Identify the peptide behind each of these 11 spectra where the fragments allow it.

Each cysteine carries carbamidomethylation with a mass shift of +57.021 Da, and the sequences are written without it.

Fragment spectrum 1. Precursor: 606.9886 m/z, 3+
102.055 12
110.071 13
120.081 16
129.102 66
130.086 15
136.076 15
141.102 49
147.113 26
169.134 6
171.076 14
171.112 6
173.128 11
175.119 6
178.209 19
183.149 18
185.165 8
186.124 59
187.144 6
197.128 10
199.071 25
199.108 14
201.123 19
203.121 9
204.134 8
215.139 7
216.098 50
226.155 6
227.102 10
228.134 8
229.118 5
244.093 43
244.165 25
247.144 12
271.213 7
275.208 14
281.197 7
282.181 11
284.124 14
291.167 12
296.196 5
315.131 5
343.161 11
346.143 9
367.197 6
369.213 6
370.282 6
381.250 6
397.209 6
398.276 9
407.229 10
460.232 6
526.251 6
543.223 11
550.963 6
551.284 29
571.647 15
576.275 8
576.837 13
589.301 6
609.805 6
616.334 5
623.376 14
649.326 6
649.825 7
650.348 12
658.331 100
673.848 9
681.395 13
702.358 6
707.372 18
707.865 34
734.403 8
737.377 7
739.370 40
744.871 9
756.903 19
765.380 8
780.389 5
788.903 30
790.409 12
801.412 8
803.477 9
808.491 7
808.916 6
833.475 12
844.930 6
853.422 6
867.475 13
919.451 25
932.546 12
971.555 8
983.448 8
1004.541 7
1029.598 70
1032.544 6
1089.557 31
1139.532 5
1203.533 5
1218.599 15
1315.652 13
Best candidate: no peptide assigned

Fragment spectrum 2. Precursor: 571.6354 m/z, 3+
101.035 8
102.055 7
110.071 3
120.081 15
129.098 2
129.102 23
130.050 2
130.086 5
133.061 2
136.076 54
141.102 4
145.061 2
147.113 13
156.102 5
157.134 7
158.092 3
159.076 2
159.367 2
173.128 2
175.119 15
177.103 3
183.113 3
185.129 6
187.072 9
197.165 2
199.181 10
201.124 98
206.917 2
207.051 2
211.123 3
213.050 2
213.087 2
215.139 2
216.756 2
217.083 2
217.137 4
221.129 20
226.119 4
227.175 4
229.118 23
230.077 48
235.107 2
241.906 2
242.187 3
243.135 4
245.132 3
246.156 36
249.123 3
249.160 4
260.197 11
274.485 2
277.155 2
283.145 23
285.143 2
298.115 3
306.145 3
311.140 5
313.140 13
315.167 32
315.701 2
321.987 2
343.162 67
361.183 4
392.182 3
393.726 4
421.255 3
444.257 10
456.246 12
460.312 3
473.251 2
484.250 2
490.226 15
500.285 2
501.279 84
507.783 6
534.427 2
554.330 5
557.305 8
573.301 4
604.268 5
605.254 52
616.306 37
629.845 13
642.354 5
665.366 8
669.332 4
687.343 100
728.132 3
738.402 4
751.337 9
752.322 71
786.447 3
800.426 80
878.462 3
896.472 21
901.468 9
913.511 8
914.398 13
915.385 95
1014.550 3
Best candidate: no confident match

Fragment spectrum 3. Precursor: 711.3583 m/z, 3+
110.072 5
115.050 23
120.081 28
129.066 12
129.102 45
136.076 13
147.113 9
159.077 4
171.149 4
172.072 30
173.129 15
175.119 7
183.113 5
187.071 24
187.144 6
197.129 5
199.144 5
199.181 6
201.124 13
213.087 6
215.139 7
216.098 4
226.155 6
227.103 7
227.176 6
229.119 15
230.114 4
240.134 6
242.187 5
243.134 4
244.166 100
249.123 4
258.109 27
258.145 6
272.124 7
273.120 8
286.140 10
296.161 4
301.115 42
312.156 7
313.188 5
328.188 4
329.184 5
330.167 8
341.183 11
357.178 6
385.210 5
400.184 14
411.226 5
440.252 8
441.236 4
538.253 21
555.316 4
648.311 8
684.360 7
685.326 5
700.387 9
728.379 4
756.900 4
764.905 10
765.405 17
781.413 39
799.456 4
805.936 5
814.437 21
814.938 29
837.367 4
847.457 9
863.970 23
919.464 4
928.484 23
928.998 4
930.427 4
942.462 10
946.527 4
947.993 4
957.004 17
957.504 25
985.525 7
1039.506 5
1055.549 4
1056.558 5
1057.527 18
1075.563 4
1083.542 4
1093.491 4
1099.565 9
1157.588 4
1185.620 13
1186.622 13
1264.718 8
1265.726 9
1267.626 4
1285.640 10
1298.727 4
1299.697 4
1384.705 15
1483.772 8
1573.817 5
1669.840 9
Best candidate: no reliable match

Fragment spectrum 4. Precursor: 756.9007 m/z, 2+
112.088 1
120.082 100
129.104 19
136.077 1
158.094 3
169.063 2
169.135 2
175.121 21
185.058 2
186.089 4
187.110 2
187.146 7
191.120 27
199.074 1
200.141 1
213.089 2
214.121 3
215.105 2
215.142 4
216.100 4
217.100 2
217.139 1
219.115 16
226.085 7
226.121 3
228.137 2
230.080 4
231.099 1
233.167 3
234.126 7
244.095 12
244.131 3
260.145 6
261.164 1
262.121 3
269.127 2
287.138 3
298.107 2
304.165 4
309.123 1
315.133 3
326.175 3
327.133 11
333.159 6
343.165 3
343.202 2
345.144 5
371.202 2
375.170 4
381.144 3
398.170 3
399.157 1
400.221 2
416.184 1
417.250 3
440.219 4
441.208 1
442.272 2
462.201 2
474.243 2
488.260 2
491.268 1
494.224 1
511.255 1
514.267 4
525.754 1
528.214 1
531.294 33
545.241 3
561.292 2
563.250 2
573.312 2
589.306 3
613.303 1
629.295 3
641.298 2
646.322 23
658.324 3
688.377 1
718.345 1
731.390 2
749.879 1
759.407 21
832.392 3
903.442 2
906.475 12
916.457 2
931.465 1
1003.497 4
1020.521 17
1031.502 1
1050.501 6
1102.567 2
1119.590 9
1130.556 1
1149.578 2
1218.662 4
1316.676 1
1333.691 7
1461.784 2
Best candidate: none found

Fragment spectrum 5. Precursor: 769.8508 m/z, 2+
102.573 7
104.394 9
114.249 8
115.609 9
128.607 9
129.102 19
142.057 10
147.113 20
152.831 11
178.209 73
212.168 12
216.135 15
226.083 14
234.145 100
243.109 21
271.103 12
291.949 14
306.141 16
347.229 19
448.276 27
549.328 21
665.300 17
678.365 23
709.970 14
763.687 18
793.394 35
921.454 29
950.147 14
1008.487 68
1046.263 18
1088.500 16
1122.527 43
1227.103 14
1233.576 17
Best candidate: unidentified

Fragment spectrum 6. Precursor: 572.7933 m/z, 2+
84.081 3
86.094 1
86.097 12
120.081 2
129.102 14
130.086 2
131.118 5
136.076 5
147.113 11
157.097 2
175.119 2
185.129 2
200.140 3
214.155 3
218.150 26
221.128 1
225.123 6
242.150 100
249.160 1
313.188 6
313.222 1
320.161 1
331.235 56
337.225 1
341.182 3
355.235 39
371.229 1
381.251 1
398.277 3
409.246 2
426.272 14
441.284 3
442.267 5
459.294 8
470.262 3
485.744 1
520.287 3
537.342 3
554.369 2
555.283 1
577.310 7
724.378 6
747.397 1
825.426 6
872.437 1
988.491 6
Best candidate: unidentified

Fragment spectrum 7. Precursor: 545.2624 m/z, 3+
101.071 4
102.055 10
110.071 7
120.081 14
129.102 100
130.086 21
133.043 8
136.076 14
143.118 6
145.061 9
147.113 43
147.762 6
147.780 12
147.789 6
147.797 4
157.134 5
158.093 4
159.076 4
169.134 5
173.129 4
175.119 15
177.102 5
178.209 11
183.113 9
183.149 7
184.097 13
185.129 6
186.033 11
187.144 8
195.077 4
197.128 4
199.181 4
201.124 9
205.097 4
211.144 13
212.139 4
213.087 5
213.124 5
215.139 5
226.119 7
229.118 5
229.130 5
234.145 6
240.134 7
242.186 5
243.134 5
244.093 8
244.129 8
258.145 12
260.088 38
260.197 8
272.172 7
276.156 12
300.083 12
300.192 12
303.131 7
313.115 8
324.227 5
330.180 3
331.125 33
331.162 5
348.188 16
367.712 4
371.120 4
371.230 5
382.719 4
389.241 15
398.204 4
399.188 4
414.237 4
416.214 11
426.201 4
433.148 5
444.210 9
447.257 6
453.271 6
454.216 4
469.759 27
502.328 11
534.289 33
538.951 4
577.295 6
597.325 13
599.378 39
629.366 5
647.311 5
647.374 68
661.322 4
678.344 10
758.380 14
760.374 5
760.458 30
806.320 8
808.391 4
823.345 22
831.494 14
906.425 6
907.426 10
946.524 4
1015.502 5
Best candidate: LSVAYGMS(+79.97)GNAILEK via the M+1 peak, probability 0.80 or LSVAYGMS(+79.97)GN(+0.98)AILEK, probability 0.05
Deamidation and a 13C precursor both add about 1 Da.
What each peak is under the best match:
102.06: immonium E
129.10: y1-H2O
130.09: y1-NH3
136.08: immonium Y
147.11: y1
173.13: a2
183.11: b2-H2O
201.12: b2
258.15: y2-H2O
276.16: y2
300.19: b3
371.23: b4
389.24: y3
502.33: y4
534.29: b5

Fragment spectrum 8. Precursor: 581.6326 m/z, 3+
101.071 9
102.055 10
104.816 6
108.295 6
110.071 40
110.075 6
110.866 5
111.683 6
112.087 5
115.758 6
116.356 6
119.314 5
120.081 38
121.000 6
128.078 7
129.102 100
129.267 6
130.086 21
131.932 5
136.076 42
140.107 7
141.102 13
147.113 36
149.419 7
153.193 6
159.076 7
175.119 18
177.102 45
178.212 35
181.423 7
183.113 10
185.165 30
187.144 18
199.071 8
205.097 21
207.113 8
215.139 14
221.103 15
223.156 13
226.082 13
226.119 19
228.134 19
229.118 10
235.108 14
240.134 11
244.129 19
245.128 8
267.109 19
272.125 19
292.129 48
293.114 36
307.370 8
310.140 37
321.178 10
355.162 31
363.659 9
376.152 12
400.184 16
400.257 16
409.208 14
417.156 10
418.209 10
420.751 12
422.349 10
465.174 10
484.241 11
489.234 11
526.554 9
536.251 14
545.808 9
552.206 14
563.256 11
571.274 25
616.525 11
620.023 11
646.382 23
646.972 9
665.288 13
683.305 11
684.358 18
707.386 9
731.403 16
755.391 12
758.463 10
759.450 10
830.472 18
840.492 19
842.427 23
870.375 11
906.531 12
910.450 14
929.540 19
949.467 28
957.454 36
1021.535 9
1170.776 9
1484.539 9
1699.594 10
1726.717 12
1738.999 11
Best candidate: unknown

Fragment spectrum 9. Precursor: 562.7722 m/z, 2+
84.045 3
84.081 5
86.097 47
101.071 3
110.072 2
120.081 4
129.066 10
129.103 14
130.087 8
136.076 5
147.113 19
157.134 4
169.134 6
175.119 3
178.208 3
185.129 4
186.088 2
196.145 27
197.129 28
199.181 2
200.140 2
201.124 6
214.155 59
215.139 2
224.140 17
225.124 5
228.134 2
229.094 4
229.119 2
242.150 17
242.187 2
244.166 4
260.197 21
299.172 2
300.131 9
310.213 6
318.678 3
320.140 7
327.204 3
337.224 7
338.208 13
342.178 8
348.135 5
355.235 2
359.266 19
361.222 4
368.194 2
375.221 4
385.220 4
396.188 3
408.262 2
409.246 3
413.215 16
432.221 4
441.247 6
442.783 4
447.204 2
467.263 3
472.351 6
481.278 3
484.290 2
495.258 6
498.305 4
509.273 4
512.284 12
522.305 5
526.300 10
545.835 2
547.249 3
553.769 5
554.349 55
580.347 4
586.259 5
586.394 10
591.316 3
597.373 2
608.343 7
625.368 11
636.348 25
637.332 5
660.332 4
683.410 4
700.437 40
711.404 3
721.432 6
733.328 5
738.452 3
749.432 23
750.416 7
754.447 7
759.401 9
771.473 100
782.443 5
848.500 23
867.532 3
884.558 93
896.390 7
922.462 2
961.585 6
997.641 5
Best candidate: QLES(+79.97)NNVIK, probability 0.99
What each peak is:
84.05: immonium E-H2O
84.08: immonium K-NH3
86.10: immonium L/I
101.07: a1
129.10: y1-H2O
130.09: y1-NH3
147.11: y1
214.16: a2
224.14: b2-H2O
225.12: b2-NH3
242.15: b2
242.19: y2-H2O
260.20: y2
327.20: internal NVI
359.27: y3
441.25: internal NNVI
553.77: precursor-H2O^2

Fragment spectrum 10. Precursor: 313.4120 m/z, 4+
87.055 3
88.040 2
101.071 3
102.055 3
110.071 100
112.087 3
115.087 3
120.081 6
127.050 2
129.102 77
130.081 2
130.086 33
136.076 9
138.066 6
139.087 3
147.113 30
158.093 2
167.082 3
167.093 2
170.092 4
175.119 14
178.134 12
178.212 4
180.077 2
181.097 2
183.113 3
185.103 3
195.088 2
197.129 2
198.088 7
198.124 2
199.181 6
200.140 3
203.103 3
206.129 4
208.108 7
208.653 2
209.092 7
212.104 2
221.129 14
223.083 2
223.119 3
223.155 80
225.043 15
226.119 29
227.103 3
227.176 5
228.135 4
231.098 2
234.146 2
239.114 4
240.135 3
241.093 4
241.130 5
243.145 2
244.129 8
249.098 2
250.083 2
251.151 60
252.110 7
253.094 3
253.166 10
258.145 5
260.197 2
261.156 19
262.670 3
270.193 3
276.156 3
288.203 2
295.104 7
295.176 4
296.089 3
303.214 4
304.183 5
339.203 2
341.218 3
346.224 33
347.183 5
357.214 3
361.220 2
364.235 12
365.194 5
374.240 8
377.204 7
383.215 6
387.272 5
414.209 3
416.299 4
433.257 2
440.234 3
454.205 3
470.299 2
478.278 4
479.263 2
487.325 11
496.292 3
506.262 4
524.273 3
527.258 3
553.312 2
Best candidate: KSY(+79.97)FSAILNK, probability 0.65 or KSYFS(+79.97)AILNK, probability 0.15 or KS(+79.97)YFSAILNK, probability 0.05
The fragments leave the site open.
What each peak is under the best match:
87.06: immonium N
120.08: immonium F
129.10: y1-H2O
130.09: y1-NH3
136.08: immonium Y
147.11: y1
198.12: b2-H2O
243.15: y2-H2O
244.13: y2-NH3
261.16: y2
295.10: b4-NH3^2
357.21: y3-NH3
374.24: y3
470.30: y4-NH3
487.33: y4

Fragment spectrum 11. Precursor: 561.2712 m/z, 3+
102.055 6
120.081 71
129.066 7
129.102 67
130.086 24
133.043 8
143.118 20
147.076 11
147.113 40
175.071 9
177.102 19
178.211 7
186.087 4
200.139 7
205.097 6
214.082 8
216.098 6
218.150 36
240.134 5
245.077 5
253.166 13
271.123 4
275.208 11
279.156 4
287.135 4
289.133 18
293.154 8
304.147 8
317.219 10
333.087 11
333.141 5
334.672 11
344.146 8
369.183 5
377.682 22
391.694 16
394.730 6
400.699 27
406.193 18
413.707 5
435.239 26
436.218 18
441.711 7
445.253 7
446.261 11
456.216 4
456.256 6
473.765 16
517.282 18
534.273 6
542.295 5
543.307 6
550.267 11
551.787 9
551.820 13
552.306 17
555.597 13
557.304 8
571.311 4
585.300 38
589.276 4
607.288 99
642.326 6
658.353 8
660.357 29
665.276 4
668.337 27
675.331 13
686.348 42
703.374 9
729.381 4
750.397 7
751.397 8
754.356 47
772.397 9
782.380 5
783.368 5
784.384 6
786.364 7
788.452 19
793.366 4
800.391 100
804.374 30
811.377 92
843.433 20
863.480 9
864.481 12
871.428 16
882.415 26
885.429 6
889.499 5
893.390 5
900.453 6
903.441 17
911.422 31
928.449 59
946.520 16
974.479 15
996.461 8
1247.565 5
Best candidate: not identified

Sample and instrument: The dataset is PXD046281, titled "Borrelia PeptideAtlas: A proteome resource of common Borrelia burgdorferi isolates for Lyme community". Sample from Borreliella burgdorferi.